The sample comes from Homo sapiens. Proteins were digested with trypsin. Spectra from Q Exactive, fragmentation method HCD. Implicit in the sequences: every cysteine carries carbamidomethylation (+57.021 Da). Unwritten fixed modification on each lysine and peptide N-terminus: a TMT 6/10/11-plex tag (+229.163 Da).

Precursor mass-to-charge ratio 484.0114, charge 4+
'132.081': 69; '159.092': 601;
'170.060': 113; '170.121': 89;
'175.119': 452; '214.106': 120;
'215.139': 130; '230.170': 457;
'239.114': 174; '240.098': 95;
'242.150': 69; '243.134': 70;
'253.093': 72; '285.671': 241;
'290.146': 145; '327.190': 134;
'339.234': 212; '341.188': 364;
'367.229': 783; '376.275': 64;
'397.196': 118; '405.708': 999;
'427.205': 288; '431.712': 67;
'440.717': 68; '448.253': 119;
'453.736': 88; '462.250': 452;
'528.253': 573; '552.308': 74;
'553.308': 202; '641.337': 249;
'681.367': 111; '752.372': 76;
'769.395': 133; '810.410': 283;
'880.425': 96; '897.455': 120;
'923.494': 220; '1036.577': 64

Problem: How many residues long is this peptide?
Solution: Residue count: 13.

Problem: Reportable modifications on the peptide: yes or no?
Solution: No, none.

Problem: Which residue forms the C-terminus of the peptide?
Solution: Arginine (R).

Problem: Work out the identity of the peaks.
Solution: 175.119 y1 +R, 290.146 y2 +D, 427.205 y3 +H, 214.106 y3++, 528.253 y4 +T, 641.337 y5 +L, 769.395 y6 +Q, 897.455 y7 +Q, 367.229 b1 +H, 553.308 b2 +W, 681.367 b3 +Q, 341.188 b3++, 810.410 b4 +E, 405.708 b4++, 923.494 b5 +L, 462.250 b5++, 1036.577 b6 +I, 752.372 y6-NH3, 880.425 y7-NH3, 440.717 y7-NH3++, 397.196 b4-NH3++, 453.736 b5-NH3++, 339.234 a1, 215.139 int. LT, 239.114 int. TH, 242.150 int. IQ, 243.134 int. EL, 253.093 int. HD, 159.092 imm W, 230.170 intact tag

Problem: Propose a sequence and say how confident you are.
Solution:
1. HWQELIQQLTHDR (prob. 0.99)

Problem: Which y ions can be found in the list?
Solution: y1, y2, y3, y4, y5, y6 and y7.

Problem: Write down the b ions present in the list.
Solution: b1, b2, b3, b4, b5 and b6.

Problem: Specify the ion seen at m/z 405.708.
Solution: The ion b4++ gives the peak at m/z 405.708; it corresponds to the first 4 residues (HWQE), charge 2+.

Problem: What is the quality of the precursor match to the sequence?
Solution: The deviation from the calculated m/z of 484.0115 is -0.2 ppm.